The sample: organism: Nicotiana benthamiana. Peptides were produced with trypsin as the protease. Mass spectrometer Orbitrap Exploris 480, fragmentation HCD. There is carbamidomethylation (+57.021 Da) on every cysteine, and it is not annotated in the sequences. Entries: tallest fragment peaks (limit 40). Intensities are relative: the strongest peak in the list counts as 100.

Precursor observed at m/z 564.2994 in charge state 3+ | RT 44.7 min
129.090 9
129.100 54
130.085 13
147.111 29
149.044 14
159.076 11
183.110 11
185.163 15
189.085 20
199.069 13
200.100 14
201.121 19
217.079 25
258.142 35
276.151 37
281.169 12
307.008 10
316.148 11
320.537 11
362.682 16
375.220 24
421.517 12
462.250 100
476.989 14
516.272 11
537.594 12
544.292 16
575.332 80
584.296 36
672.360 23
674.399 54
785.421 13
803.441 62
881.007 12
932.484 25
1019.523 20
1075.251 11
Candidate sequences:
#1 KKTDAQSEEVISVEK - 50%
#2 KKTDAQSEEVLSVEK - 50%
Observed mass: 1689.876 Da
Ions assigned for the leading candidate: {"147.111": "y1", "276.151": "y2", "375.220": "y3", "462.250": "y4", "575.332": "y5", "674.399": "y6", "803.441": "y7", "932.484": "y8", "1019.523": "y9", "129.100": "b2++", "672.360": "b6", "130.085": "y1-NH3", "258.142": "y2-H2O", "785.421": "y7-H2O", "183.110": "int. IS-H2O", "189.085": "int. TD-CO", "199.069": "int. TD-H2O", "200.100": "int. AQ", "201.121": "int. IS", "217.079": "int. TD", "316.148": "int. SVE"}